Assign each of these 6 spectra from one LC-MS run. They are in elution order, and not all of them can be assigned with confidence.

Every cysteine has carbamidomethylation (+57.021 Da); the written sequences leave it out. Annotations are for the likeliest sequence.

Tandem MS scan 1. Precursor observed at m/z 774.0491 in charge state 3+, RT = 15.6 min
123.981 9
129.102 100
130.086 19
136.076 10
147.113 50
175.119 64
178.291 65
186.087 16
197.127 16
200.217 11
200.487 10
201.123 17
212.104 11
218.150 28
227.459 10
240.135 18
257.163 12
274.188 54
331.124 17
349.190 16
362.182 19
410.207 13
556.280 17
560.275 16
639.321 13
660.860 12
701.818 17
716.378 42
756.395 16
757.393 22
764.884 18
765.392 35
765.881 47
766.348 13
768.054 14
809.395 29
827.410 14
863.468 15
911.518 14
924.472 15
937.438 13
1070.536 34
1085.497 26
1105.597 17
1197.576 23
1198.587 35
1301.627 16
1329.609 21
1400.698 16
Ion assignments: no ion series assigned
Leading candidate: no reliable match
Observed mass: 2319.125 Da

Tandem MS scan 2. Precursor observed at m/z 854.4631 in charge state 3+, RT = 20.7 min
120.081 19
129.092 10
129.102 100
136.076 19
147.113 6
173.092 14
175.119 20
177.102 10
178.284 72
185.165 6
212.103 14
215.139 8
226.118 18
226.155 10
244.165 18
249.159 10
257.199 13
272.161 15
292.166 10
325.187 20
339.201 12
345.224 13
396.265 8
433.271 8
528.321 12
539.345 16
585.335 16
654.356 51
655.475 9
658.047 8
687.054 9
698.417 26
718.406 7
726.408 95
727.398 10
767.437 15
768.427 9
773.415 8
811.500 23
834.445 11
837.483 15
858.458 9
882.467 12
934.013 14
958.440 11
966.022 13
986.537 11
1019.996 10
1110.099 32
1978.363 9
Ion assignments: no ion series assigned
Leading candidate: unknown
Observed mass: 2560.367 Da

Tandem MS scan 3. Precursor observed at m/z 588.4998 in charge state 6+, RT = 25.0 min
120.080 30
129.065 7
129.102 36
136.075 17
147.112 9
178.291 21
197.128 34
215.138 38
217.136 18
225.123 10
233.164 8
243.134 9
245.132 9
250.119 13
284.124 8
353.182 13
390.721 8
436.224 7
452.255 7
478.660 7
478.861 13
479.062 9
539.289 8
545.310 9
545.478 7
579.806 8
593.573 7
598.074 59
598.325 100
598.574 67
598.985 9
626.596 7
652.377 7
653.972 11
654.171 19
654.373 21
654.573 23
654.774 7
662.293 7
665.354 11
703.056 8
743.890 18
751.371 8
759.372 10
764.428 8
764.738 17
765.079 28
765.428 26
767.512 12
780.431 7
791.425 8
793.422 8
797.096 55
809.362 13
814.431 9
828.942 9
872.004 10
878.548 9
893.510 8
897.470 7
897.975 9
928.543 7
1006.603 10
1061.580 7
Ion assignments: no ion series assigned
Leading candidate: no confident match
Observed mass: 3524.955 Da

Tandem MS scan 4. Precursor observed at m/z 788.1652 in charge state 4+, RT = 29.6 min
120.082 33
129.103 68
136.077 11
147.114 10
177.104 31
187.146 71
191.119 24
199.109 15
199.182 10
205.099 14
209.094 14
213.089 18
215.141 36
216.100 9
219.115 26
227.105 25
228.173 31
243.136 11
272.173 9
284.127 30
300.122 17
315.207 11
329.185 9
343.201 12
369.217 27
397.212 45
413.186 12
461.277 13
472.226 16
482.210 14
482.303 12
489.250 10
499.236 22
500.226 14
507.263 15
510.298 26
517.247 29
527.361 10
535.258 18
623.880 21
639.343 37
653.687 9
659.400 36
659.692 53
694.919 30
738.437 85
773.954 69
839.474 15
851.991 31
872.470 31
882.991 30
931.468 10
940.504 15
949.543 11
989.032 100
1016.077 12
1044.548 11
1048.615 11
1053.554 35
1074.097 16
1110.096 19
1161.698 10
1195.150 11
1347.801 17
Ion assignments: no ion series assigned
Leading candidate: no confident match
Observed mass: 3148.632 Da

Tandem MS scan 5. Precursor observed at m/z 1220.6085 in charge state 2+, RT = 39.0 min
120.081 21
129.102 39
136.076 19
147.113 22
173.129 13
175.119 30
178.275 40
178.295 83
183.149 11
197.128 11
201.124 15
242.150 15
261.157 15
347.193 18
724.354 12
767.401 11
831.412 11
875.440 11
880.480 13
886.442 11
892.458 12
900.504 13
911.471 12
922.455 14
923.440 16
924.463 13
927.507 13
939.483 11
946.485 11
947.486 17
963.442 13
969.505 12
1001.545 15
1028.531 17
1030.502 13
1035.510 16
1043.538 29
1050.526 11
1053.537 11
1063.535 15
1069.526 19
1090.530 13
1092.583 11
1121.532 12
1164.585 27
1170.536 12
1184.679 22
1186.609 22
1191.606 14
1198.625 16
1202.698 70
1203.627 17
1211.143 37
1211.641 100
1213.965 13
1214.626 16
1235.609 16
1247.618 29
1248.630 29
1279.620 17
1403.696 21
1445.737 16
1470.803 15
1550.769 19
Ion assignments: no ion series assigned
Leading candidate: unknown
Observed mass: 2439.202 Da

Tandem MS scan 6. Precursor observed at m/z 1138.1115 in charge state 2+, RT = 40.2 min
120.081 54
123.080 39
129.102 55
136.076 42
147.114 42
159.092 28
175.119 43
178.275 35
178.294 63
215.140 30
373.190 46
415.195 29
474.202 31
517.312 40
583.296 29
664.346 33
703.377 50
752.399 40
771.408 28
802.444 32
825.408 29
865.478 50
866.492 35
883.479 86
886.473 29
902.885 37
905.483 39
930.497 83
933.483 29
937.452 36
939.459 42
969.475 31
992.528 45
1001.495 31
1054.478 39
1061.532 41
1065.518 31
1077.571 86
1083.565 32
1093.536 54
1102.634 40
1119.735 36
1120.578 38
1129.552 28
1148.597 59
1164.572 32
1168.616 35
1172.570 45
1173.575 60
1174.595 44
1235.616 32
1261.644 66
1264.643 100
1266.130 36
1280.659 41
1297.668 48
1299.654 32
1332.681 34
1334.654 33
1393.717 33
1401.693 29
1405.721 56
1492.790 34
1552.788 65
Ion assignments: no ion series assigned
Leading candidate: no peptide assigned
Observed mass: 2274.208 Da

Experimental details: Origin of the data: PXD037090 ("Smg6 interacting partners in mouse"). In terms of species, the sample is from Mus musculus. The study asks how the NMD endonuclease SMG6 acts in male germ cells and whether it links to the chromatoid body and the piRNA pathway. Testis lysates from adult mice were immunoprecipitated with anti-SMG6, anti-SMG7 or rabbit IgG control, and the bound proteins were identified by mass spectrometry. Sample details: material: chromatoid body from testis; genotype: control (Smg6 floxed, Ngn3-Cre negative); extract: DDX4 immunoprecipitation (chromatoid body isolation). Proteolytic enzyme: trypsin. The fragmentation method was HCD, and the measurements were made on LTQ Orbitrap Elite.